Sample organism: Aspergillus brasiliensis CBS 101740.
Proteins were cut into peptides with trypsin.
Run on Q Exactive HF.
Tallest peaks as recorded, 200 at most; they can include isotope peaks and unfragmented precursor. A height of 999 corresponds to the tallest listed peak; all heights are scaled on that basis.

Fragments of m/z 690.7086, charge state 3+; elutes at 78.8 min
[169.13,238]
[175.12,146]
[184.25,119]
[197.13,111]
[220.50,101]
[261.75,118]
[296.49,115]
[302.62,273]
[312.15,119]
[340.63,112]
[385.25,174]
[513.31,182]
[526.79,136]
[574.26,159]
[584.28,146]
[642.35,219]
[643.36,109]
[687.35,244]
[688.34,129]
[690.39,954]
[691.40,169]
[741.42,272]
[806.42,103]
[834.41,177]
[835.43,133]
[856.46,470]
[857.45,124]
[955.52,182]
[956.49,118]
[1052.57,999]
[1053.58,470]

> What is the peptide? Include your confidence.
IAM(ox)GGQLFLAPVDVEQPLR (prob. 0.99)

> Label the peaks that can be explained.
169.13  int. PV-CO
175.12  y1
197.13  int. PV
312.15  int. PVD
385.25  y3
513.31  y4
526.79  y9++
574.26  b6
642.35  y5
643.36  y5 iso1
687.35  b7
741.42  y6
806.42  a8
834.41  b8
856.46  y7
955.52  y8
1052.57  y9
1053.58  y9 iso1

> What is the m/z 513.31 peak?
m/z 513.31 = y4; the last 4 residues (QPLR), charge 1+.